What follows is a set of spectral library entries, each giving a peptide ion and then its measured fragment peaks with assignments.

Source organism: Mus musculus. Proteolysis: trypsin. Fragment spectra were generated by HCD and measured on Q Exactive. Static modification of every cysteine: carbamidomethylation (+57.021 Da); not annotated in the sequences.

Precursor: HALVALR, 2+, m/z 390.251
56.0499	0.036
57.0703	0.047
60.0449	0.025
60.0561	0.029
70.0657	0.231
71.0860	0.093
72.0812	0.199 "immonium V"
74.0605	0.059
84.0449	0.066
84.0811	0.130
86.0969	1.000 "immonium L/I"
92.1645	0.037
101.0711	0.056
102.0556	0.057
110.0717	0.738 "immonium H"
112.0871	0.030 "immonium R-NH3"
120.0812	0.649
129.0661	0.032
129.1025	0.136
130.0866	0.064
131.0817	0.039
136.0760	0.037
138.0664	0.039
143.0816	0.031
143.1183	0.025
147.1131	0.180
149.0237	0.544
157.1340	0.159 "int(AL-CO)"
158.0924	0.052 "y1-NH3"
159.0769	0.034
167.0342	0.130
169.1340	0.025
173.1289	0.057
175.1195	0.200 "y1"
181.1089	0.151 "a2"
185.1287	0.065 "int(AL)"
191.1185	0.158
197.1287	0.059
199.1811	0.044
201.1241	0.043
204.1352	0.025
209.1040	0.218 "b2"
215.1391	0.040
219.1134	0.084
227.1755	0.027
288.2036	0.039 "y2"
299.6935	0.046
304.1759	0.034 "b3-H2O"
340.8209	0.039
353.5257	0.056
353.8582	0.032
354.1955	0.030
360.2006	0.045
452.2417	0.031
458.3098	0.035 "y4"
461.2572	0.072
498.2658	0.031
507.2675	0.067
529.7849	0.029
559.3213	0.136
571.3943	0.153 "y5"
630.3592	0.063
642.4314	0.164 "y6"
668.3248	0.035
Estimated probability: 98%

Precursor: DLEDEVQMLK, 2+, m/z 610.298
86.0966	0.466 "immonium L/I"
88.0395	0.043 "a1"
92.1661	0.037
101.0711	0.069 "immonium Q"
102.0552	0.127 "immonium E"
104.0529	0.043 "immonium M"
110.0714	0.076
120.0806	0.108
128.0943	0.022
129.1024	0.150 "y1-H2O"
130.0651	0.076
130.0862	0.067 "y1-NH3"
136.0757	0.083
141.1020	0.034
147.1127	0.150 "y1"
157.1336	0.022
159.1131	0.020
169.0967	0.022
169.1333	0.027
173.1284	0.103
175.1188	0.061
183.1125	0.063
183.1490	0.117
185.0918	0.021
185.1287	0.019
197.1290	0.026
199.0708	0.025
199.1075	0.029
201.1234	1.000 "a2"
211.1071	0.021 "b2-H2O"
211.1444	0.052
215.1392	0.026
217.0816	0.024 "int(ED-CO)"
226.1535	0.020
227.0661	0.024 "int(ED-H2O)"
227.1019	0.021
228.1342	0.044 "int(VQ)"
229.1182	0.282 "b2"
242.1504	0.020
244.1651	0.029
245.0767	0.044 "int(ED)"
260.1967	0.058 "y2"
344.1450	0.028 "int(DEV)"
355.0695	0.036
356.1469	0.020
358.1597	0.028 "b3"
359.1720	0.020 "int(VQM)"
391.2375	0.076 "y3"
455.1765	0.025 "b4-H2O"
473.1892	0.025 "b4"
501.2835	0.020 "y4-H2O"
502.2724	0.024 "y4-NH3"
519.2971	0.058 "y4"
618.3665	0.064 "y5"
649.6346	0.025
649.9699	0.030
689.3682	0.020
747.3989	0.042
811.4465	0.026
862.4343	0.166 "y7"
973.4537	0.036
974.4669	0.040
991.4772	0.178 "y8"
1010.4957	0.031
Estimated probability: 99%

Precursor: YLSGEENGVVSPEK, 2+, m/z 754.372
110.0712	0.086
115.0866	0.038
117.0658	0.034 "int(SG-CO)"
120.0811	0.039
128.0704	0.036
129.1020	0.180 "y1-H2O"
130.0862	0.108 "y1-NH3"
136.0755	0.893 "immonium Y"
141.0657	0.044
143.0809	0.033
145.0605	0.046 "int(SG)"
147.1129	0.144 "y1"
169.1334	0.045
175.1191	0.087
187.0720	0.060 "int(GE)"
226.1188	0.059
227.1013	0.034 "int(PE)"
228.1333	0.091
244.1654	0.044
248.1600	0.069
249.1596	1.000 "a2"
256.1291	0.042
258.1460	0.043 "y2-H2O"
271.1390	0.039 "int(NGV)"
274.1026	0.059 "int(SGE)"
277.1550	0.330 "b2"
285.1318	0.038
315.1312	0.053
327.2012	0.076
337.1850	0.042
343.1632	0.034
355.1948	0.070 "y3-H2O"
364.1865	0.036 "b3"
373.2097	0.296 "y3"
403.1505	0.046
442.2265	0.056 "y4-H2O"
460.2398	0.390 "y4"
559.3067	0.134 "y5"
577.7816	0.055
623.2393	0.041
658.2278	0.048
658.3873	0.049 "y6"
690.3546	0.190
699.6257	0.039
705.3456	0.041
705.8457	0.121
715.3963	0.083 "y7"
731.8417	0.044
733.7079	0.082
734.0463	0.059
745.3787	0.044
745.8635	0.073 "p-NH3^2"
829.4366	0.118 "y8"
958.4761	0.129 "y9"
1071.5277	0.037
1072.8593	0.035
1087.5190	0.055 "y10"
1095.9298	0.045
1144.5326	0.137 "y11"
1154.5585	0.135
1172.5870	0.061
1214.5663	0.052 "b12-H2O"
1231.5791	0.541 "y12"
1233.5735	0.088
Estimated probability: 99%

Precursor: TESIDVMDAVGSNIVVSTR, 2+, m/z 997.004
147.1124	0.051
161.6720	0.033
173.1280	0.085 "int(SI-CO)"
175.1191	0.145 "y1"
201.1231	0.074 "int(SI)"
203.1021	0.107 "a2"
204.8105	0.056
217.0812	0.096 "int(ES)"
231.0974	0.323 "b2"
276.1656	0.075 "y2"
300.1185	0.293 "b3-H2O"
316.1513	0.151 "int(SID)"
317.1934	0.078
318.1293	0.241 "b3"
363.1989	0.356 "y3"
376.1580	0.064
385.2076	0.072
413.2036	0.111 "b4-H2O"
462.2658	0.170 "y4"
489.9385	0.069
510.2180	0.075
528.2286	0.151 "b5-H2O"
546.2408	0.185 "b5"
561.3362	0.170 "y5"
620.7750	0.072
627.2943	0.130 "b6-H2O"
645.3128	0.089 "b6"
875.4913	0.188 "y8"
932.5175	1.000 "y9"
1009.4888	0.098
1031.5824	0.420 "y10"
1097.5107	0.141
1102.6233	0.337 "y11"
1168.5544	0.114
1217.6506	0.516 "y12"
1330.6198	0.170
1331.5950	0.099
1348.6857	0.553 "y13"
1350.6826	0.096
1447.7588	0.202 "y14"
1459.6556	0.082
1561.6935	0.116
1562.7836	0.376 "y15"
1774.6151	0.099
1789.7677	0.081
Estimated probability: 99%